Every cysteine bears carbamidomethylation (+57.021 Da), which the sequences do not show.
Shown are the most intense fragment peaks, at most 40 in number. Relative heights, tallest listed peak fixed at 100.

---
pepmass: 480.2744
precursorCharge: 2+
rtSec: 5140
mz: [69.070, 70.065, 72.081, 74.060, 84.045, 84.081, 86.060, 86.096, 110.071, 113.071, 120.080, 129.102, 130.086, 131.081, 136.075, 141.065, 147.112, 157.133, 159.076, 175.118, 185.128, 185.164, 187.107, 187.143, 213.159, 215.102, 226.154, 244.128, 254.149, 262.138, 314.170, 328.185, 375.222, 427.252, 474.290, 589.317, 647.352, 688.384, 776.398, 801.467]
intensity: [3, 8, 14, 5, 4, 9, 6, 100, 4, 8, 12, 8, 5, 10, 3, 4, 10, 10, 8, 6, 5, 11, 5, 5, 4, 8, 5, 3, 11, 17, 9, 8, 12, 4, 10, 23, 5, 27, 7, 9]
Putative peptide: GTIVDVLDK
How sure: 99%
Modifications: none; Formula: C42H74N10O15; Share of listed intensity explained: 76%; Order not shown by the fragments: G1-T2
Ions assigned: 147.112 y1, 262.138 y2, 375.222 y3, 474.290 y4, 589.317 y5, 688.384 y6, 801.467 y7, 159.076 b2, 129.102 y1-H2O, 130.086 y1-NH3, 244.128 y2-H2O, 141.065 b2-H2O, 254.149 b3-H2O, 131.081 a2, 185.164 IV-CO internal, 187.107 VD-CO internal, 213.159 IV internal, 215.102 VD internal, 328.185 IVD internal, 72.081 imm(V), 74.060 imm(T), 84.081 imm(K-NH3), 86.096 imm(L/I)
Likely also present: ALELMLDR [z=2] - 175.118 y1, 185.128 b2, 314.170 b3, 427.252 b4, 647.352 y5, 776.398 y6

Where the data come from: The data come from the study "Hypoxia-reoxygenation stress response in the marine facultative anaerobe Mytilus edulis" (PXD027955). Sampled organism(s): Mytilus edulis. The sample: material: digestive gland mitochondria; extract: phosphoprotein enrichment; treatment: normoxic control. Digested with trypsin. Instrument | Q Exactive.